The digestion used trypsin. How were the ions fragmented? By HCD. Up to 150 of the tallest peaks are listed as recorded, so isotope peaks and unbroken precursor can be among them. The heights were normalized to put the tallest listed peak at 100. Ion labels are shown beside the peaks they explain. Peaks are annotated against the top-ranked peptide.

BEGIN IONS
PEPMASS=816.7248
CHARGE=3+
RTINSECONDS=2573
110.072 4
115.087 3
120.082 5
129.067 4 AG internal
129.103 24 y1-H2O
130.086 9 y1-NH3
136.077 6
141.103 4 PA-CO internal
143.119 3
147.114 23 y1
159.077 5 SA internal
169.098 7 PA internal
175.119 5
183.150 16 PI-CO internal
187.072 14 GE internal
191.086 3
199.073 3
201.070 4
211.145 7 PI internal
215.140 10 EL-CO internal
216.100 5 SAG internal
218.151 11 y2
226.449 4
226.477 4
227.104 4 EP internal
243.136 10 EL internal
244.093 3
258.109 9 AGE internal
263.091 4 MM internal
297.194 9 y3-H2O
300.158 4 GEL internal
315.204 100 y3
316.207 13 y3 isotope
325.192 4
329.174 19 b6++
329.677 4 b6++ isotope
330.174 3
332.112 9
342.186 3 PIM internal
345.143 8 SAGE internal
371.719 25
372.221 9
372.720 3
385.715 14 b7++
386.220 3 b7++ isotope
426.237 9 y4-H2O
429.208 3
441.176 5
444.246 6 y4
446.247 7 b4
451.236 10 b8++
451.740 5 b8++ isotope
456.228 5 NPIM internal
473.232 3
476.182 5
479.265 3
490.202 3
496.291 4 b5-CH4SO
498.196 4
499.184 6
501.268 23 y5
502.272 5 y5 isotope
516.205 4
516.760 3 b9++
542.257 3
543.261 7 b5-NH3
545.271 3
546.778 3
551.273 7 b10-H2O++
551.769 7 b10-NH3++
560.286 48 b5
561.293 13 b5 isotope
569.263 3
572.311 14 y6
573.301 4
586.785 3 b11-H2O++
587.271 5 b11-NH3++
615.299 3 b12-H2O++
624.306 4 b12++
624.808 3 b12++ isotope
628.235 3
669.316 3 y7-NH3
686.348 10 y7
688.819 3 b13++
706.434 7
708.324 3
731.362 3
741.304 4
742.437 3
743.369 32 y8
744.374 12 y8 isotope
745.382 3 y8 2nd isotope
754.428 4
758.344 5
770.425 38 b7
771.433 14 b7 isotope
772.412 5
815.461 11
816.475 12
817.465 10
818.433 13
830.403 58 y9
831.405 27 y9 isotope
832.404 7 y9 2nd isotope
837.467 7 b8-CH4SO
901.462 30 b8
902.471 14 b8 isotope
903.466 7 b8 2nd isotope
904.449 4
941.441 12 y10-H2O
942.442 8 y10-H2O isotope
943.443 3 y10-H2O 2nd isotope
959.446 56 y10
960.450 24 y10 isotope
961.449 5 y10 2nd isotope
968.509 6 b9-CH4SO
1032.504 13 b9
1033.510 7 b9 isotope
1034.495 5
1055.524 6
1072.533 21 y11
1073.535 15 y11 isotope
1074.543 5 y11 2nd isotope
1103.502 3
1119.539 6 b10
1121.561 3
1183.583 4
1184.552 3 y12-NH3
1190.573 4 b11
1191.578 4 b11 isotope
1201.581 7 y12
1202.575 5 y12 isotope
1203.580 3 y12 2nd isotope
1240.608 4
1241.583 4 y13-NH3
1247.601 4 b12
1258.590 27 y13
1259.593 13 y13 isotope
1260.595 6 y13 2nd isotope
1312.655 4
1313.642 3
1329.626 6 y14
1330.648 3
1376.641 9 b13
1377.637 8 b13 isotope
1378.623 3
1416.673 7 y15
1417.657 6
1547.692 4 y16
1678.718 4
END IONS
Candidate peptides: {"KM[Oxidation]GINPIMMSAGELESGNAGEPAK": 0.99}
PTMs: oxidation on M2
Elemental formula: C101H170N28O36S3
Theoretical neutral mass: 2447.1495 Da
Precursor mass error: +1.3 ppm
Cleavages seen: 20 of 23
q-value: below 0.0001
Observed mass: 2447.153 Da
Order not fixed by the main ion series: K1-I4